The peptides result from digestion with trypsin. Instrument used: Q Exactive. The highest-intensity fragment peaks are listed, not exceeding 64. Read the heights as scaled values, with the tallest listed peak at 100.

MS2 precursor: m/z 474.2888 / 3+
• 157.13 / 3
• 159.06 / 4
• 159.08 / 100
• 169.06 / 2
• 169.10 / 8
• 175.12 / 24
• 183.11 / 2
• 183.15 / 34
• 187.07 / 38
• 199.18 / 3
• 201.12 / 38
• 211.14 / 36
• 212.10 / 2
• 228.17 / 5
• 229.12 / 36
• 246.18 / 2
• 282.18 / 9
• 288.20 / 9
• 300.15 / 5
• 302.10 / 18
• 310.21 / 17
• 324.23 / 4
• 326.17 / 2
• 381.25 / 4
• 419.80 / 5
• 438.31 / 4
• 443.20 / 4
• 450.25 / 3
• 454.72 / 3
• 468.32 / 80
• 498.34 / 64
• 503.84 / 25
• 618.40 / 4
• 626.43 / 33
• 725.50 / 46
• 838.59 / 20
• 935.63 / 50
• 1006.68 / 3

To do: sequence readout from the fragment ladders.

With m/z 474.2888 and charge 3+, the precursor has a neutral mass of 1419.845 Da.

y-ion series, C-terminus onward, starting at 19.018 (water plus a proton):
y1 175.12: +156.10 = R
y2 288.20: +113.08 = L/I
y4 498.34: +210.14 = possibly L/I + P
y5 626.43: +128.09 = K
y6 725.50: +99.07 = V
y7 838.59: +113.09 = L/I
y8 935.63: +97.04 = P
y9 1006.68: +71.05 = A
Taking the last y ion from MH+ leaves 414.17 = an unresolved gap

b series, N-terminal residue first, counted from a proton (1.007):
b? 187.07: +186.06 = possibly W, or A + D, or E + G
b? 302.10: +115.03 = D

Joining the ladders at b 302.10 and y 1006.68: 113.08 = L/I

Result: {186.06}DLAPLVK{210.14}LR, incomplete where a mass is shown. Leu and Ile weigh the same, so both are written L.

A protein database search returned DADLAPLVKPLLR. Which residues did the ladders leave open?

DA accounts for the 186.06 gap (calc. 186.064).
PL accounts for the 210.14 gap (calc. 210.137).
Peptide mass: 1419.845 Da (calculated).

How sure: almost certain
Fragment ions: a_2 (159.08) | b_2-H2O (169.06) | AP internal (169.10) | y_1 (175.12) | PL-CO internal (183.15) | b_2 (187.07) | DL-CO internal (201.12) | PL internal (211.14) | VK internal (228.17) | DL internal (229.12) | LAP internal (282.18) | y_2 (288.20) | ADL internal (300.15) | b_3 (302.10) | PLV internal (310.21) | PLL internal (324.23) | APLV internal (381.25) | y_7++ (419.80) | PLVK internal (438.31) | y_8++ (468.32) | y_4 (498.34) | y_9++ (503.84) | y_5 (626.43) | y_6 (725.50) | y_7 (838.59) | y_8 (935.63) | y_9 (1006.68)